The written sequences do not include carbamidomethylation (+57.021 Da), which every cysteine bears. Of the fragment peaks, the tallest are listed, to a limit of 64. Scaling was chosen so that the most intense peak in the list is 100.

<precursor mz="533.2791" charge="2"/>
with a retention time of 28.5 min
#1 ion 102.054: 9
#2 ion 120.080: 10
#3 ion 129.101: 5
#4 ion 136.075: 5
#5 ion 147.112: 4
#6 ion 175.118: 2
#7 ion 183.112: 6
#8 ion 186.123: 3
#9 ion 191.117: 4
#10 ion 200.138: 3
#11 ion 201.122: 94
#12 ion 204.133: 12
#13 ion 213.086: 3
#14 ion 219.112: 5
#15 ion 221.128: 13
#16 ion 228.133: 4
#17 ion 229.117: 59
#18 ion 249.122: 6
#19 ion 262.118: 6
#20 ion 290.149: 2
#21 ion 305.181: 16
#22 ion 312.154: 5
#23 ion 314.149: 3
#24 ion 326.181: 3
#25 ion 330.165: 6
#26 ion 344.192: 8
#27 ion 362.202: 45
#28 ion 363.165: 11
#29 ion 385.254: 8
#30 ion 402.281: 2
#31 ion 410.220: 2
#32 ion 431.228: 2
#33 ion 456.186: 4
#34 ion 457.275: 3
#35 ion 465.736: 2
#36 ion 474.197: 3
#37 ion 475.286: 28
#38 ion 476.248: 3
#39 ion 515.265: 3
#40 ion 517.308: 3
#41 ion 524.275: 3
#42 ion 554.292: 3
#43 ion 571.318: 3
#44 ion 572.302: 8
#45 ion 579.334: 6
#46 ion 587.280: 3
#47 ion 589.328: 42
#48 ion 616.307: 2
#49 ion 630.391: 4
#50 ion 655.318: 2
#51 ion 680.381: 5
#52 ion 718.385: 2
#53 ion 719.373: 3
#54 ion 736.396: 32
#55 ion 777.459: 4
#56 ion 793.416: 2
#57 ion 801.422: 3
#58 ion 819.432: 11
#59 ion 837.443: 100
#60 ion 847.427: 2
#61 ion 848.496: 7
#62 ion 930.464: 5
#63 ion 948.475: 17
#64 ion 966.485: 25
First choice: VETFNLGTGK 0.99
Formula: C47H76N12O16; Calculated monoisotopic mass: 1064.5502 Da; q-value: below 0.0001; Protein: UDP-glucose 4-epimerase (Fjoh_1728, A5FJ52); Neutral mass: 1064.544 Da
Peak assignments:
147.112,y_1 +K
204.133,y_2 +G
305.181,y_3 +T
362.202,y_4 +G
475.286,y_5 +L
589.328,y_6 +N
736.396,y_7 +F
837.443,y_8 +T
966.485,y_9 +E
229.117,b_2 +VE
330.165,b_3 +T
129.101,y_1-18
186.123,y_2-18
344.192,y_4-18
457.275,y_5-18
571.318,y_6-18
572.302,y_6-17
718.385,y_7-18
719.373,y_7-17
819.432,y_8-18
410.220,y_8-18^2+
948.475,y_9-18
312.154,b_3-18
201.122,a_2
524.275,precursor-18^2+
200.138,int NL-28
221.128,int TF-28
228.133,int NL
249.122,int TF
262.118,int FN
363.165,int TFN
476.248,int TFNL
102.054,immonium E
120.080,immonium F
Probable second peptide in the scan: FAAFIDKVR (2+, m/z 533.80): y_1 175.118, b_2 219.112, b_3 290.149, y_3 402.281, y_4 517.308, y_5 630.391, y_6 777.459, b_7 793.416, y_7 848.496

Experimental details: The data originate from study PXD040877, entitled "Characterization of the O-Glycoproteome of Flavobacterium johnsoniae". The analysed material came from Flavobacterium johnsoniae UW101. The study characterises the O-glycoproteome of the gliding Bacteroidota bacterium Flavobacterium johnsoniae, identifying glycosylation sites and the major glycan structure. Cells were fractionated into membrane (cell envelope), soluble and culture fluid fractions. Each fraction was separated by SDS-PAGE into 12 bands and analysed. The sample: strain: UW101; material: soluble fraction; extract: SDS-PAGE gel bands, trypsin digest. Protein cleavage by trypsin. Instrument for these spectra: Orbitrap Fusion Lumos.